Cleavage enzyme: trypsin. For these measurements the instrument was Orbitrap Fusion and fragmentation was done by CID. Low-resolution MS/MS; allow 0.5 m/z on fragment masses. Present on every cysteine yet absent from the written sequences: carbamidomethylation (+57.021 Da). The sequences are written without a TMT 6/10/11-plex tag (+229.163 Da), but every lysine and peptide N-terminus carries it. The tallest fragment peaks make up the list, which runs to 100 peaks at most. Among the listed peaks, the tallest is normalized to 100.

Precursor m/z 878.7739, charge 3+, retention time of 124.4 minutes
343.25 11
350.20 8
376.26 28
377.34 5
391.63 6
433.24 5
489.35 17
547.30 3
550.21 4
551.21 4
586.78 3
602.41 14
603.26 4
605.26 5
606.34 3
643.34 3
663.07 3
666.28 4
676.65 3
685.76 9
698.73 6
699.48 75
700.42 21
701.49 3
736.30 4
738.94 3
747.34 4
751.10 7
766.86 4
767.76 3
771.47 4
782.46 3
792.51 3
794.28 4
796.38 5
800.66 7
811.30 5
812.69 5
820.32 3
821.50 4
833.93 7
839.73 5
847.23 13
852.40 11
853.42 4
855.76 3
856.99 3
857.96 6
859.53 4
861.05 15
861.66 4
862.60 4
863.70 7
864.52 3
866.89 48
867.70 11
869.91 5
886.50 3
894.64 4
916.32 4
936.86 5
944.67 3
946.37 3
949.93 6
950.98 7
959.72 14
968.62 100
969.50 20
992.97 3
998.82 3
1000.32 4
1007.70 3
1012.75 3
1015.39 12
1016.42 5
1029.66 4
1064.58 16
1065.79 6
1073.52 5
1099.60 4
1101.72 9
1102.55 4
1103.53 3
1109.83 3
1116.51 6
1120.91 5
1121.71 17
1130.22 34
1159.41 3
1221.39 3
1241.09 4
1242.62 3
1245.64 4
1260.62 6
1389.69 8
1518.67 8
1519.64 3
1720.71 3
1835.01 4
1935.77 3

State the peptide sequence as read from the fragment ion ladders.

Neutral precursor mass: 2633.300 Da, from m/z 878.7739 at charge 3+.

y fragments, read from the C-terminus, starting with one water and one proton (19.018):
y1 376.26: +357.24 = K(+229.16)
y2 489.35: +113.09 = L/I
y3 602.41: +113.06 = L/I
y4 699.48: +97.07 = P
y5 800.66: +101.18 = T
y7 1029.66: +229.00 = tentatively D + N, or Q + T, order unknown
y9 1245.64: +215.98 = tentatively D + T, or E + S, order unknown
Subtracting the last y ion from MH+: 1388.67 = unidentified residues

The b ladder begins at 1.007 (a proton) and is read from the N-terminus:
b1 343.25: +342.24 = L/I with the terminal +229.16
b? 771.47: +428.22 = tentatively A + K(+229.16), order unknown
b? 886.50: +115.03 = D
b? 1015.39: +128.89 = E
b? 1260.62: +245.23 = tentatively M + N, order unknown
b? 1389.69: +129.07 = E
b? 1518.67: +128.98 = E
b? 1720.71: +202.04 = tentatively A + M, or D + S, or T + T, order unknown
b? 1935.77: +215.06 = tentatively N + T, or Q + S, order unknown

The complement of y 1029.66 lies 86.98 from b 1518.67: S
The complement of y 1029.66 lies 115.06 from b 1720.71: D
The complement of y 800.66 lies 113.94 from b 1720.71: N

These steps get as far as L<gap 428.22>DE<gap 245.23>EESDNTPLLK, leaving the gaps open. Each L may be isoleucine.

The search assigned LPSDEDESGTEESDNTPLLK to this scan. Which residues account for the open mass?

428.22: PSDE, 428.154 by calculation
245.23: SGT, 245.101 by calculation
Its calculated mass is 2633.296 Da, and the precursor gives 2633.300.

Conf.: almost certain
Ion assignments: 343.25 = b1 | 376.26 = y1 | 377.34 = y1 13C | 489.35 = y2 | 602.41 = y3 | 603.26 = y3 13C | 699.48 = y4 | 700.42 = y4 13C | 766.86 = y12^2 | 771.47 = b5 | 800.66 = y5 | 861.05 = b14^2 | 886.50 = b6 | 959.72 = b16-H2O^2 | 968.62 = b16^2 | 1015.39 = b7 | 1016.42 = b7 13C | 1029.66 = y7 | 1064.58 = b18-H2O^2 | 1073.52 = b18^2 | 1099.60 = y8-NH3 | 1130.22 = b19^2 | 1245.64 = y9 | 1260.62 = b10 | 1389.69 = b11 | 1518.67 = b12 | 1519.64 = b12 13C | 1720.71 = b14 | 1935.77 = b16